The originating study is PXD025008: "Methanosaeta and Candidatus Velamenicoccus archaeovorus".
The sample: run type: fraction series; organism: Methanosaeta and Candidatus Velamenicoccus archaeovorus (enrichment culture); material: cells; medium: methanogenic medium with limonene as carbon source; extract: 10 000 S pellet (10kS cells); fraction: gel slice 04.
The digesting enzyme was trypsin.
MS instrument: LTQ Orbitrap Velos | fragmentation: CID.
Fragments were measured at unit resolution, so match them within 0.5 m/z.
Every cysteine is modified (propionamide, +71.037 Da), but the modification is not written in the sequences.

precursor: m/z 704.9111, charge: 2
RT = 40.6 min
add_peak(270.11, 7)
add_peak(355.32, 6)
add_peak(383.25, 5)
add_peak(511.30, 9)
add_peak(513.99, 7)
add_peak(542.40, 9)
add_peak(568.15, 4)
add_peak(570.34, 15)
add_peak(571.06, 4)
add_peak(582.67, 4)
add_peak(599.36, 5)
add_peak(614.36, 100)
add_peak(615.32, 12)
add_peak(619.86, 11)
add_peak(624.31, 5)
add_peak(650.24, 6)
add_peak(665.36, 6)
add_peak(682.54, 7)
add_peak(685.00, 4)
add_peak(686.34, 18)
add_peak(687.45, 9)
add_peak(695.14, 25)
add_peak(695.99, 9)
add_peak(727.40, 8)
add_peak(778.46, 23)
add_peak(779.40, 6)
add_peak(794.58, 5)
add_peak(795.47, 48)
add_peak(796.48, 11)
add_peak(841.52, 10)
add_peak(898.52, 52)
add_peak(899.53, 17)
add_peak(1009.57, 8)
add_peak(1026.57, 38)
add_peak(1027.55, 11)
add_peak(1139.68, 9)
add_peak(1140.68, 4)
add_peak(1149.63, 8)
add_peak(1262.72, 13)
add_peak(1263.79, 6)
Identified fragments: 614.36 y5; 727.40 y6 +I; 841.52 y7 +N; 898.52 y8 +G; 1026.57 y9 +Q; 513.99 y9^2; 1139.68 y10 +I; 570.34 y10^2; 619.86 y11^2 +V; 270.11 b3 +VAV; 383.25 b4 +I; 511.30 b5 +Q; 682.54 b7 +GN; 795.47 b8 +I; 1149.63 b11 +PQE; 1262.72 b12 +I; 1009.57 y9-NH3; 665.36 b7-NH3; 778.46 b8-NH3; 355.32 a4; 615.32 y5 iso1; 779.40 b8-NH3 iso1; 796.48 b8 iso1; 899.53 y8 iso1; 1027.55 y9 iso1; 1140.68 y10 iso1; 1263.79 b12 iso1
Top hit: VAVIQGNIPQEIK
Estimated confidence: very high, 99%
Next best: none in contention
PTMs: none
Theoretical neutral mass: 1407.8086 Da
Share of listed intensity explained: 81%
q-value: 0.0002
Residues whose order the peaks leave open: V1-A2, P9-E11